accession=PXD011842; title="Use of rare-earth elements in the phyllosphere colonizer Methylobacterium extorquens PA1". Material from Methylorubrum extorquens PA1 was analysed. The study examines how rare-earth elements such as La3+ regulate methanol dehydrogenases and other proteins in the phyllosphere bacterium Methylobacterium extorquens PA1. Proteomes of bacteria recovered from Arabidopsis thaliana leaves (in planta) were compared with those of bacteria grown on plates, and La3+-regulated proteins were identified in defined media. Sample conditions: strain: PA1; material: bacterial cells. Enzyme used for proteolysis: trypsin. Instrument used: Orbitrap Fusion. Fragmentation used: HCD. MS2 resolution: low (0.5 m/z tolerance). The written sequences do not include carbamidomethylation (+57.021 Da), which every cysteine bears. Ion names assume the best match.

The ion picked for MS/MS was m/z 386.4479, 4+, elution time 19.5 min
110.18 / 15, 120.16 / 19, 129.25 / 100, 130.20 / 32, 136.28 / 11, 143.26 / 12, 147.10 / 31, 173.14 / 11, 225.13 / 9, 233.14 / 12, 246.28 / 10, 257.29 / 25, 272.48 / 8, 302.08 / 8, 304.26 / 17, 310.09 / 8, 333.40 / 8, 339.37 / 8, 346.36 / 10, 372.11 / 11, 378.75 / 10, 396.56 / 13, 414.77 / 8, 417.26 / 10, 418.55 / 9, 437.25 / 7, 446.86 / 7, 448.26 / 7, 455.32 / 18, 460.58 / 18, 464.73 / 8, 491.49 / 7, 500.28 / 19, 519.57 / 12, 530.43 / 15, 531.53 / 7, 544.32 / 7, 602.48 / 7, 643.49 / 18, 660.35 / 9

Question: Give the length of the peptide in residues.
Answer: Number of residues: 13.

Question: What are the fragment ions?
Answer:
| m/z | ion |
|---|---|
| 110.18 | imm(H) |
| 120.16 | imm(F) |
| 129.25 | b3++ or y1-H2O |
| 136.28 | imm(Y) |
| 147.10 | y1 |
| 257.29 | b3 |
| 500.28 | b9++ |
| 544.32 | y4 |

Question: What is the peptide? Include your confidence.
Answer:
1. AKGTEHPDYHFIK - 0.99

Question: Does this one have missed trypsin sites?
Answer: 1 skipped, after K2.

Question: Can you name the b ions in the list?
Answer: b3 and b9.

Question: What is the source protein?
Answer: 50S ribosomal protein L31 (rpmE, A0A1S1P7M3), residues 9 to 21.

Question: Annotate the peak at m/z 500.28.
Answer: m/z 500.28 is b9++: the first 9 residues (AKGTEHPDY), charge 2+.